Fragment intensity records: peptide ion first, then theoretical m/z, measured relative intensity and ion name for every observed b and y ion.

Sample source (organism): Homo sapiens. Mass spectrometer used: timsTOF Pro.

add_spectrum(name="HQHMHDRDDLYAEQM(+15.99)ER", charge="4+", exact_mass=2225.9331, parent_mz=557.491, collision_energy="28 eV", productMz=[266.125,304.162,403.184,451.197,534.224,579.255,586.736,643.272,643.278,708.298,724.810,779.335,824.850,942.399], intensity=[62,47,54,100,8,55,74,40,72,49,35,7,37,35], annotation=["b2","y2","b3","y3","b4","y4","b9^2","y10^2","b10^2","y5","b11^2","y6","b13^2","y7"])

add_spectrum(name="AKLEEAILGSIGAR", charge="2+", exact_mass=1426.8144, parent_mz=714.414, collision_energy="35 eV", productMz=[303.178,416.262,442.266,503.294,560.315,571.309,642.346,673.399,755.430,786.483,857.520,868.514,986.563,1115.605,1228.690], intensity=[55,36,39,72,49,44,47,100,34,50,6,50,64,42,36], annotation=["y3","y4","b4","y5","y6","b5","b6","y7","b7","y8","y9","b8","y10","y11","y12"])

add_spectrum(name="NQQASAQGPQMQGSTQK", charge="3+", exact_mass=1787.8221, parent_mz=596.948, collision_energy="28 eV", productMz=[442.204,463.251,502.745,520.273,529.237,779.372,785.354,907.430], intensity=[77,97,100,46,77,71,58,74], annotation=["b4","y4","y9^2","y5","b5","y7","b8","y8"])

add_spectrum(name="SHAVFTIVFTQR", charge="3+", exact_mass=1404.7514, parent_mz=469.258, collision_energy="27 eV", productMz=[296.135,395.204,404.225,542.272,551.294,552.298,643.320,650.362,756.404,864.494], intensity=[38,84,37,35,28,100,66,25,35,20], annotation=["b3","b4","y3","b5","y4","b10^2","b6","y5","b7","y7"])